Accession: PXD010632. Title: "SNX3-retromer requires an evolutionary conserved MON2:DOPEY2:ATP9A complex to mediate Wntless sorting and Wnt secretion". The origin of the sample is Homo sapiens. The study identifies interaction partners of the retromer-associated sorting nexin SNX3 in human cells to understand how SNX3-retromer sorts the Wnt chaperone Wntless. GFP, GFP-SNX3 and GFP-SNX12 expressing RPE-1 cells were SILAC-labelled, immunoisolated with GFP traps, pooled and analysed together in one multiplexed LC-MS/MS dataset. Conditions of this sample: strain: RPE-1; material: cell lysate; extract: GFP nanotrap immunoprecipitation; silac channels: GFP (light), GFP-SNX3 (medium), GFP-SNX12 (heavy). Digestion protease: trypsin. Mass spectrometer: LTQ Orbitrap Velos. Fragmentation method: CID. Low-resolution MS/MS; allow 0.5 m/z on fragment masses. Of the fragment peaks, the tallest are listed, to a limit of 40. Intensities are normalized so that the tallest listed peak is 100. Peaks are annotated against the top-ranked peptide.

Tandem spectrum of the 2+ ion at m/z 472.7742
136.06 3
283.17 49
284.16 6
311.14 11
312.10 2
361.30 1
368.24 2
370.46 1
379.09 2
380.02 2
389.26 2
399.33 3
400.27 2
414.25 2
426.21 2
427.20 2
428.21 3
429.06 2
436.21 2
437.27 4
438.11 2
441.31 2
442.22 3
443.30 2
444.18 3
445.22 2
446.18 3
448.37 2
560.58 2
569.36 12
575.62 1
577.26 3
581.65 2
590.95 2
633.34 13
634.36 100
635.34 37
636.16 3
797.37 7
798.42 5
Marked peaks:
136.06 Y immonium
283.17 a2+
311.14 b2+
368.24 b3+
399.33 y7++
577.26 y5+
634.36 y6+
635.34 y6+ iso1
797.37 y7+
Call: FYGELALK[Label:2H(4)]
Probability correct: 95%
Lower-ranked matches: n/a
Precursor mass error: +2.3 ppm
Matched intensity: 70%
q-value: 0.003
Source protein: DNA-dependent protein kinase catalytic subunit (PRKDC, P78527)
Position in protein: 156-163
Protein's organism: Homo sapiens
Residues whose order the peaks leave open: E4-K8